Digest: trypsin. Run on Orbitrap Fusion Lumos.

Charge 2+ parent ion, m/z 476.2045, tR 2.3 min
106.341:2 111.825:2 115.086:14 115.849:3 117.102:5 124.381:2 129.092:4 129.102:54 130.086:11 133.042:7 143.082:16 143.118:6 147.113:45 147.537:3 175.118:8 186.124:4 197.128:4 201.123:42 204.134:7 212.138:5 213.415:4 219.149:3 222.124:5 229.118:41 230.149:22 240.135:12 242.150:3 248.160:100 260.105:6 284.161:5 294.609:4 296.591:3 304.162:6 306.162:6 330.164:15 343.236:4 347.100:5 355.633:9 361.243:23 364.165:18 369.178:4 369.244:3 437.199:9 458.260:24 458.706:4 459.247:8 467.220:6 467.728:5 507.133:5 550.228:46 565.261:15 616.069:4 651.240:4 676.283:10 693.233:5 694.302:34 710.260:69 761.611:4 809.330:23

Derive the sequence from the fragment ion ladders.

At charge 2+, a precursor m/z of 476.2045 gives a neutral mass of 950.394 Da.

From a start of water plus a proton (19.018), the y ions read from the C-terminal end:
y1 147.113: +128.095 = K
y2 204.134: +57.021 = G
y3 364.165: +160.031 = C(+57.02)
y(n) 550.228: +186.063 = a gap that fits W, or A + D, or E + G (order open)
y(n) 710.260: +160.032 = C(+57.02)
y(n) 809.330: +99.070 = V
Subtracting the last y ion from MH+: 142.07 = possibly A + A

Beginning at a proton (1.007), read the b ions from the N-terminus:
b2 143.082: +142.075 = possibly A + A
b3 242.150: +99.068 = V

These singly charged ions give only part of the sequence: <142.075>VC[+57.0215]<186.063>C[+57.0215]GK.

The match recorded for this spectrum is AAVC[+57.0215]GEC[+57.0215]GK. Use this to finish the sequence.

AA weighs 142.074, for the gap of 142.075.
GE weighs 186.064, for the gap of 186.063.
Peptide mass: 950.395 Da (calculated).

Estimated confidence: 0.99
Ions assigned:
m/z 710.26: y6
m/z 129.10: y1-H2O
m/z 550.23: y5
m/z 147.11: y1
m/z 809.33: y7
m/z 364.17: y3
m/z 143.08: b2
m/z 115.09: a2
m/z 130.09: y1-NH3
m/z 355.63: y6^2
m/z 133.04: immonium C(cam)
m/z 204.13: y2
m/z 347.10: C[+57.0215]GE internal
m/z 507.13: C[+57.0215]GEC[+57.0215] internal
m/z 693.23: y6-NH3
m/z 186.12: y2-H2O
m/z 242.15: b3